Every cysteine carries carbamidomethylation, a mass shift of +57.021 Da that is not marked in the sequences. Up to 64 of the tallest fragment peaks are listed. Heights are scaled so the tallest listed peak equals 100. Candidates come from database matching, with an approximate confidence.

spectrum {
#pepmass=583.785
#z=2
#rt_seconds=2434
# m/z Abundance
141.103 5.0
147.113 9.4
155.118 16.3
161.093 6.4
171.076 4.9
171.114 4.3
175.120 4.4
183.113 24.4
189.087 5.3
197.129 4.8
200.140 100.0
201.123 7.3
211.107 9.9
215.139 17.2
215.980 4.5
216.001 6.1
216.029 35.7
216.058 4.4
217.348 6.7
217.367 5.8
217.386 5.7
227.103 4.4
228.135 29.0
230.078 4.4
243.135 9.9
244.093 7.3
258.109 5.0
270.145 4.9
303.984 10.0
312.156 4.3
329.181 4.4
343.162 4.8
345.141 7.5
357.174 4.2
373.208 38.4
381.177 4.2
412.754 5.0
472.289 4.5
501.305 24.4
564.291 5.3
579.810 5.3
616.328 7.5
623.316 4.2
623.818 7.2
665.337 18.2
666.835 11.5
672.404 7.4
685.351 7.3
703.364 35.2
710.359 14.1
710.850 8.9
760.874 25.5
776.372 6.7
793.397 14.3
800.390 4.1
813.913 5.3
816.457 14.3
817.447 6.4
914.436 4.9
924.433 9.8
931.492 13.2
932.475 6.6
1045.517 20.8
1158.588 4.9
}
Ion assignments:
y1	175.120
y4	564.291
y5	665.337
y6	793.397
y7	924.433
b2	243.135
y6-NH3	776.372
a2	215.139
Candidate peptides: {"ELMQTQNFR": "90%"}
PTMs: none
Molecular formula: C49H79N15O16S
Bond coverage: 5 of 8
From protein: Glycerol-3-phosphate dehydrogenase [NAD(+)] (gpd1b, Q7T1E0)
Position in protein: 179-187
Precursor neutral mass: 1165.555 Da
Further peaks fit a co-eluting peptide: NLTSSSLNDISDKPEK (3+, m/z 583.29): y1 147.113, b2 228.135, b3 329.181, y3 373.208, y4 501.305, y5 616.328, b7 703.364, b10 1045.517

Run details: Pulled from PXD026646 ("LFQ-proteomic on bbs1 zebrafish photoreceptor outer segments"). Species of origin: Danio rerio. Study of the role of Bbs1/BBSome in zebrafish photoreceptor outer segment protein composition. Outer segments were mechanically isolated and sucrose-gradient enriched from adult (5 month) zygotic bbs1 mutants and wild-type sibling controls (4 pooled samples each) and analysed by label-free quantitative proteomics. Recorded for this sample: material: photoreceptor outer segments (retina); genotype: bbs1 knockout; time: adult, 5 months; extract: sucrose gradient enriched outer segments. The digesting enzyme was trypsin. Data were collected with HCD fragmentation on Q Exactive HF.